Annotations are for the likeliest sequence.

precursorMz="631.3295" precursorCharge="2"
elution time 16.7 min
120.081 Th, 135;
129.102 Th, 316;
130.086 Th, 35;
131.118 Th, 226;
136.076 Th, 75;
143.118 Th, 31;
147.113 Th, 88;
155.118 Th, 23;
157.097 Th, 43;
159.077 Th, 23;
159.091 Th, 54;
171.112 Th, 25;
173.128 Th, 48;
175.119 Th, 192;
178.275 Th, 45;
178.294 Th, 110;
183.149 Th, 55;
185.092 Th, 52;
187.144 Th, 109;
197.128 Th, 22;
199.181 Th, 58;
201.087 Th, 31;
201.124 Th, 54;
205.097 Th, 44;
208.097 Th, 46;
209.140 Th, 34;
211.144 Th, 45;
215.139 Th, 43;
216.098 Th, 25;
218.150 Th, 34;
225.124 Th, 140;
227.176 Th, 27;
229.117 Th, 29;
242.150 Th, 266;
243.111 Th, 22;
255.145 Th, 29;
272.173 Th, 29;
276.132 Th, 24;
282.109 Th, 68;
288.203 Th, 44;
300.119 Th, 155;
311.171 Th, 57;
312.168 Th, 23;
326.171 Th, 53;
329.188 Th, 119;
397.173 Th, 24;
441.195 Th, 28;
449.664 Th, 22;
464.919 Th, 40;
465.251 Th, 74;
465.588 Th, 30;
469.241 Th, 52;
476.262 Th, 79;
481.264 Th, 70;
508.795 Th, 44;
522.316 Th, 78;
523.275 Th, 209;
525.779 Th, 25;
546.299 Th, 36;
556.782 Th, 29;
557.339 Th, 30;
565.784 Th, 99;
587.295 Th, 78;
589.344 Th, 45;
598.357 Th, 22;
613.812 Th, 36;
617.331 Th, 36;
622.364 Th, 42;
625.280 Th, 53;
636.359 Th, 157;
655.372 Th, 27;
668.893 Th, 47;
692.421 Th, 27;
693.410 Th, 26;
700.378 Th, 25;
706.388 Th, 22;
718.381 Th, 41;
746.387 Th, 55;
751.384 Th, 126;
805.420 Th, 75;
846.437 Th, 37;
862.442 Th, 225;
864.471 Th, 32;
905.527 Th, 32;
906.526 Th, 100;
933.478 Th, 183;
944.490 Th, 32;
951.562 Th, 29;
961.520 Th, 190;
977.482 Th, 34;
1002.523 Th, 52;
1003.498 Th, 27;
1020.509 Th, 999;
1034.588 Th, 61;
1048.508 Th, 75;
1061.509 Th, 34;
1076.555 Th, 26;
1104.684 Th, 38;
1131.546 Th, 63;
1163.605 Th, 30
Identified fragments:
1020.51,y10
242.15,b2
862.44,y8
175.12,y1
933.48,b9
225.12,b2-NH3
120.08,imm. F
565.78,y11-H2O^2
476.26,y4
805.42,y7
1131.55,y11-NH3
311.17,b3-H2O
589.34,y5
718.38,y6
272.17,y2
255.15,y2-NH3
1003.50,y10-NH3
700.38,y6-H2O
216.10,int SAG
312.17,y3-NH3
Peptide: LQSAGSELFGPR, high
Modifications: none; Elemental formula: C55H88N16O18; Calculated mass: 1260.6463 Da; Matched intensity: 37%; Bonds covered: 9 of 11; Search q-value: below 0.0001

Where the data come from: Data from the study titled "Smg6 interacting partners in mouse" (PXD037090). Sample: Mus musculus. Experimental condition: material: chromatoid body from testis; genotype: control (Smg6 floxed, Ngn3-Cre negative); extract: DDX4 immunoprecipitation (chromatoid body isolation). Proteins were proteolysed with trypsin. Instrument: LTQ Orbitrap Elite, HCD.